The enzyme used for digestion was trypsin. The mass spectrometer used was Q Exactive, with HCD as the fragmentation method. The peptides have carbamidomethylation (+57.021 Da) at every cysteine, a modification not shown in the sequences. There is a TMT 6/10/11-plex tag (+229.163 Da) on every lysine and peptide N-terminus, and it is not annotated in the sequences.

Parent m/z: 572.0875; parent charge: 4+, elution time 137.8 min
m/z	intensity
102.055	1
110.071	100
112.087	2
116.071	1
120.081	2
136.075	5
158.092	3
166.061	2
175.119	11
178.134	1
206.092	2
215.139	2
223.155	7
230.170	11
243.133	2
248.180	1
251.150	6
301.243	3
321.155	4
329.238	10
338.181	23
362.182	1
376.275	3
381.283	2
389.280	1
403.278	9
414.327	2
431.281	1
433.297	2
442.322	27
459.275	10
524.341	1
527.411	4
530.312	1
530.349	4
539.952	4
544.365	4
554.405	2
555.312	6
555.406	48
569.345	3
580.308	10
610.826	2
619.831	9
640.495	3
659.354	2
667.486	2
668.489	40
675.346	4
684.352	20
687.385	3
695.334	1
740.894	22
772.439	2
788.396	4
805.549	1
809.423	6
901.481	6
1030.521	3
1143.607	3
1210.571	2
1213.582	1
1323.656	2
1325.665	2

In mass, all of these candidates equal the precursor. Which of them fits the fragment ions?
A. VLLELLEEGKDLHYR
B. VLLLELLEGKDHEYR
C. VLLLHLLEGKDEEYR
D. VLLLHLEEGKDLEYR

Option D. Ion types: b and y; matched: 5 for A, 8 for B, 12 for C and 18 for D.

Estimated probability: 99%
Fragment ions: imm H at 110.07, b3 at 555.41, b4 at 668.49, b2 at 442.32, y2 at 338.18, y10^2+ at 740.89, y9^2+ at 684.35, y1 at 175.12, whole tag at 230.17, b1 at 329.24, y4 at 580.31, b5^2+ at 403.28, y8^2+ at 619.83, int LH-CO at 223.16, y7^2+ at 555.31, int LH at 251.15, y11^2+ at 809.42, imm Y at 136.08, y9-H2O^2+ at 675.35, y2-NH3 at 321.16, a3 at 527.41, y11^3+ at 539.95, y1-NH3 at 158.09, b11^3+ at 569.35, a4 at 640.50, a1 at 301.24, int EGKD at 659.35, int LE-CO at 215.14, imm R-NH3 at 112.09, y8-H2O^2+ at 610.83, a2 at 414.33, int LE at 243.13, y5 at 695.33, int GKD at 530.31, b5 at 805.55, b7^2+ at 524.34, imm E at 102.06